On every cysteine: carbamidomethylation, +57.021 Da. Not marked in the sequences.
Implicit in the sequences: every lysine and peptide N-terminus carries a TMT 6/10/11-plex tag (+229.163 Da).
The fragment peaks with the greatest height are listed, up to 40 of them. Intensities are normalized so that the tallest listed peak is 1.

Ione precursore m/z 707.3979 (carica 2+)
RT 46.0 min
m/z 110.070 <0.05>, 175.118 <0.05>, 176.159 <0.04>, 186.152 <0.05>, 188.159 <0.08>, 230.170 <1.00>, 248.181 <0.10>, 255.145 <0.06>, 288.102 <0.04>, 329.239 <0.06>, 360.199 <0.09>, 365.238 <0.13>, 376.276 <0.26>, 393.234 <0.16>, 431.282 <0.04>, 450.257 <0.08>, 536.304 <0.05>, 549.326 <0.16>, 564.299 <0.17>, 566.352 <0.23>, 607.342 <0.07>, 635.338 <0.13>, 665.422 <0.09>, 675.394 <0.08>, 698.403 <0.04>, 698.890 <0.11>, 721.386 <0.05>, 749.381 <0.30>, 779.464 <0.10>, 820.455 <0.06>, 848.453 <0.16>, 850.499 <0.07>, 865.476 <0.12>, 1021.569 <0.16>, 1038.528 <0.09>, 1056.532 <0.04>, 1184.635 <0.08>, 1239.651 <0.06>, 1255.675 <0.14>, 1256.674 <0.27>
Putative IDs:
- YGNANVW(+3.99)K	highly likely
Elemental formula: C59[13C]8H102N14[15N]2O17 | Monoisotopic mass: 1412.7818 Da | Error: -0.4 ppm | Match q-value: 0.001 | Neutral mass: 1412.781 Da | Residues whose order the peaks leave open: none
Marked peaks:
230.170	cleaved tag
365.238	a1
376.276	y1
393.234	b1
450.257	b2
536.304	a3
549.326	y2-NH3
564.299	b3
566.352	y2
607.342	a4
635.338	b4
665.422	y3
698.890	parent-NH3++
721.386	a5
749.381	b5
779.464	y4
820.455	a6
848.453	b6
850.499	y5
1021.569	y7
1038.528	b7

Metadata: Species listed for the study: Homo sapiens and Mus musculus. The sample: method: TMT isobaric labelling, high pH reversed-phase fractionation, nanoLC-MS/MS DDA; fraction: fraction 3. The peptides result from digestion with trypsin. Fragmentation by HCD.